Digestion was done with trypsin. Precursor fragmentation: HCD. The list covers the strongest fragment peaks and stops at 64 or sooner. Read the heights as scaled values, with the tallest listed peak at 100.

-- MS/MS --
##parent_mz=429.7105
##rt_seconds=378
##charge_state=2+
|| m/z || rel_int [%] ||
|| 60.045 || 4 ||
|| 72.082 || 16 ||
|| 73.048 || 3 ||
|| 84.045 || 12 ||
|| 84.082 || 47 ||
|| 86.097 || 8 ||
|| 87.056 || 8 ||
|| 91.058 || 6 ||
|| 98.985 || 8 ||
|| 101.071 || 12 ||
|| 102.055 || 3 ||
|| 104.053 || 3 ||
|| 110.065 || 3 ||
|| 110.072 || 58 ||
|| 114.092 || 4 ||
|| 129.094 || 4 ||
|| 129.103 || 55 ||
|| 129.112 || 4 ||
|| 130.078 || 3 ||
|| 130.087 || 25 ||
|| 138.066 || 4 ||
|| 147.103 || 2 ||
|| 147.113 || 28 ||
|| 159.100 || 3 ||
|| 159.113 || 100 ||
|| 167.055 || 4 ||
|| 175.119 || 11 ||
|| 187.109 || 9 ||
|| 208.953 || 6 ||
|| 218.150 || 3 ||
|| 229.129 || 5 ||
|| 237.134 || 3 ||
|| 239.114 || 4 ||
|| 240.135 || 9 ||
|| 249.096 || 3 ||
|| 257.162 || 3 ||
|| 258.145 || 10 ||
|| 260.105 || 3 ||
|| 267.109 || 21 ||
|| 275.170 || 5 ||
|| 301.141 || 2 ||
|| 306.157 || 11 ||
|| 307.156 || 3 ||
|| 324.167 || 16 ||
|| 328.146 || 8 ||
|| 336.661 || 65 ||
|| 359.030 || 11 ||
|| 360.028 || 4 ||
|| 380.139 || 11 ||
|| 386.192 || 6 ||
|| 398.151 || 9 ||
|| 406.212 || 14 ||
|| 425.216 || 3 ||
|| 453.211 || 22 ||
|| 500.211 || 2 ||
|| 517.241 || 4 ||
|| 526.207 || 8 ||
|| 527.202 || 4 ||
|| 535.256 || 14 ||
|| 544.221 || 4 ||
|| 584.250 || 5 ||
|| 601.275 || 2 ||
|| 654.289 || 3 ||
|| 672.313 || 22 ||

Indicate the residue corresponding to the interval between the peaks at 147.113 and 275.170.
Observed difference: 128.057. Matching residue: glutamine (Q). Residue mass: 128.059.

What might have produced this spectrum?
SVHEMQK - 99%

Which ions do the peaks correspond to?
{"a1": 60.045, "immonium V": 72.082, "immonium E-H2O": 84.045, "immonium K-NH3": 84.082, "immonium Q": 101.071, "immonium E": 102.055, "immonium M": 104.053, "immonium H": 110.072, "y1-H2O": 129.103, "y1-NH3": 130.087, "y1": 147.113, "a2": 159.113, "b2": 187.109, "internal VH": 237.134, "internal HE-CO": 239.114, "internal HE-H2O": 249.096, "y2-H2O": 257.162, "y2-NH3": 258.145, "internal MQ": 260.105, "internal HE": 267.109, "y2": 275.170, "b3-H2O": 306.157, "b3": 324.167, "y5-NH3^2": 328.146, "y5^2": 336.661, "internal HEM-H2O": 380.139, "y6^2": 386.192, "internal HEM": 398.151, "y3": 406.212, "a4": 425.216, "b4": 453.211, "y4-H2O": 517.241, "internal HEMQ": 526.207, "y4": 535.256, "b5": 584.250, "y5": 672.313}

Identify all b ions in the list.
b2, b3, b4 and b5.